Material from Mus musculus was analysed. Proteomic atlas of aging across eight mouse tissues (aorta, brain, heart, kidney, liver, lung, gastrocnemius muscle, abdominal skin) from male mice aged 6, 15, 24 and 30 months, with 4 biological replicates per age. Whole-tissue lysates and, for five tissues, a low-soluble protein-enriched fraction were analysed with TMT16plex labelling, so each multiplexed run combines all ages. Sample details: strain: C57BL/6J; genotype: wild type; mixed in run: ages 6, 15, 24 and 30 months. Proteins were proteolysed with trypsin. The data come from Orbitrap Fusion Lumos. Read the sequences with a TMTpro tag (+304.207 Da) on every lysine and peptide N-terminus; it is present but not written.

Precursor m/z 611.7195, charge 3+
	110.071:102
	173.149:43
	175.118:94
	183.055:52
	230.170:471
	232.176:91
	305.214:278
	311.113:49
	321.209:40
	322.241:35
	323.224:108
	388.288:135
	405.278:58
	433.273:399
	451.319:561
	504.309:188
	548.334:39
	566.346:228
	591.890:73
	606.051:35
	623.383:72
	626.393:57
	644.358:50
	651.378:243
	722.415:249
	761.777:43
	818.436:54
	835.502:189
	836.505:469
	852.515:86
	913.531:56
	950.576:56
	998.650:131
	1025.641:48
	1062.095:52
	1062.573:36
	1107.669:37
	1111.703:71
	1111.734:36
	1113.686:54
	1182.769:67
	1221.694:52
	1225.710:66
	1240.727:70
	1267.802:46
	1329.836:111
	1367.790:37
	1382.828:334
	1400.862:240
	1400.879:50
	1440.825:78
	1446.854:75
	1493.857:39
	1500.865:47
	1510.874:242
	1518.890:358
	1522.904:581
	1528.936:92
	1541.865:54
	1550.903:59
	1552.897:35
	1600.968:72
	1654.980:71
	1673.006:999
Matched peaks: y1 +K = 451.319, y2 +D = 566.346, y3 +K = 998.650, y4 +L = 1111.734, y5 +A = 1182.769, y5++ = 591.890, y6 +F = 1329.836, y7 +A = 1400.879, b1 +Q = 433.273, b2 +A = 504.309, b3 +F = 651.378, b4 +A = 722.415, b5 +L = 835.502, b6 +K = 1267.802, b7 +D = 1382.828, y2-H2O = 548.334, a1 = 405.278, a3 = 623.383, tag ion = 305.214
Possible sequences:
#1 QAFALKDK | very strong
Formula: C66[13C]21H144N14[15N]6O21
Calculated monoisotopic mass: 1832.1342 Da
Precursor error: +1.4 ppm
Explained intensity: 37%
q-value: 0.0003
From protein: Electrogenic aspartate/glutamate antiporter SLC25A12, mitochondrial (Slc25a12, Q8BH59)
Protein's organism: Mus musculus
Measured neutral mass: 1832.137 Da
Order taken from the database: none